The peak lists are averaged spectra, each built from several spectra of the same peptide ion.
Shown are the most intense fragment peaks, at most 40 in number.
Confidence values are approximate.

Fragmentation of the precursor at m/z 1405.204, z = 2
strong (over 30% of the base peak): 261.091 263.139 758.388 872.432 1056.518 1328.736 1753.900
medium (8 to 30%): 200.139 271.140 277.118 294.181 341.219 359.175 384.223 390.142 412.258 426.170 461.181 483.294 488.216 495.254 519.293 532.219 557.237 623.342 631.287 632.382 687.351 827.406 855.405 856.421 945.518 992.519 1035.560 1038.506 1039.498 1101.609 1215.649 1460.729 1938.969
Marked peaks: y3 = 426.17, y14 = 1460.73, y17 = 1753.90, b3 = 341.22, b4 = 412.26, b5 = 483.29, b7 = 687.35, b8 = 758.39, b9 = 872.43, b11 = 1056.52, y2-H2O = 277.12, b9-NH3 = 855.41, b11-CH4SO = 992.52, b11-H2O = 1038.51, b11-NH3 = 1039.50, internal ME = 261.09, internal GVN = 271.14, internal PPV = 294.18, internal NIM = 359.18, internal GVNI = 384.22, internal GM(+15.99)AN = 390.14, internal NIME = 488.22, internal PPVGPA = 519.29, b9-NH3 M+1 = 856.42
First choice: LQVAAGM(+15.99)ANPSPPVGPALGQQGVNIMEF, probability 90%
Calculated monoisotopic mass: 2808.3939 Da | Intensity explained: 61% | Source protein: Large ribosomal subunit protein uL11 (rplK, P0A7J7) | Position in protein: 11-38

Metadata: Taxon: Escherichia coli. The method of fragmentation was HCD.